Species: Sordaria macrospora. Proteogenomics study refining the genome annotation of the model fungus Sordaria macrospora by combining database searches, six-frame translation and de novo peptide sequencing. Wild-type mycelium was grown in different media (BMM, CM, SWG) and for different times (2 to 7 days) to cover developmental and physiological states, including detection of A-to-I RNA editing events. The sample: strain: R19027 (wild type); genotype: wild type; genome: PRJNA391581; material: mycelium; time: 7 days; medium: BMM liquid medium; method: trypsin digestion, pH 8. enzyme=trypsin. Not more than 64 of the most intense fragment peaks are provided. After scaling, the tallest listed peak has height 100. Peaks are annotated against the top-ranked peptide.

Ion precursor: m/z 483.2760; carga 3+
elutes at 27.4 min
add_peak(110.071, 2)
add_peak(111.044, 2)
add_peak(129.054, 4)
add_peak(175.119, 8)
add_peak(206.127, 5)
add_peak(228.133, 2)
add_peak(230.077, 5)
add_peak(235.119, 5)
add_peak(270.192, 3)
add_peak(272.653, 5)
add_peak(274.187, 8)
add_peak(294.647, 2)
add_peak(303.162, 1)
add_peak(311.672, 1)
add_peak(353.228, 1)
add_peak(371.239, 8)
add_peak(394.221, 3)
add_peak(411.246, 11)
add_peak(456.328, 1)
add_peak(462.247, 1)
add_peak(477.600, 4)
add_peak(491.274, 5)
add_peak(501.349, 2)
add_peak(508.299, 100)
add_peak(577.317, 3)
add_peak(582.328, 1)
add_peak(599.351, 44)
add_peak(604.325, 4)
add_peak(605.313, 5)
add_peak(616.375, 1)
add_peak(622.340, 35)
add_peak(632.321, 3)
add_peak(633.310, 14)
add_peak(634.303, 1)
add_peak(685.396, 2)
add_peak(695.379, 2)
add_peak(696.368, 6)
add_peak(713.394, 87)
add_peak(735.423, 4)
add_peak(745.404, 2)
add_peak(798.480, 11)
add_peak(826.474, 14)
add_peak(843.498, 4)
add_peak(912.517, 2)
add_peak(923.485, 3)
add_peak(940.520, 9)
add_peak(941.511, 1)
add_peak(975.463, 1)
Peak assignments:
* 175.119 = y1 +R
* 274.187 = y2 +V
* 411.246 = y3 +H
* 206.127 = y3^2
* 508.299 = y4 +P
* 622.340 = y5 +N
* 311.672 = y5^2
* 735.423 = y6 +I
* 270.192 = b2 +RL
* 371.239 = b3 +T
* 599.351 = b5 +ID
* 713.394 = b6 +N
* 826.474 = b7 +I
* 940.520 = b8 +N
* 394.221 = y3-17
* 491.274 = y4-17
* 605.313 = y5-17
* 303.162 = y5-17^2
* 353.228 = b3-18
* 582.328 = b5-17
* 695.379 = b6-18
* 696.368 = b6-17
* 923.485 = b8-17
* 462.247 = b8-17^2
* 685.396 = a6
* 798.480 = a7
* 477.600 = parent-17^3
* 228.133 = int NI
* 230.077 = int DN
* 235.119 = int PH
* 110.071 = immonium H
Leading candidate: RLTIDNINPHVR
Estimated probability: 99%
Alternatives: none
Mods: none | Monoisotopic mass: 1446.8055 Da | Backbone bonds with an ion: 9 of 11 | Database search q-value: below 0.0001 | Source protein: Glutamate pyruvate transaminase (SMACR_06144, A0A8S8ZJI5) | Location: 8-19 | Protein's organism: Sordaria macrospora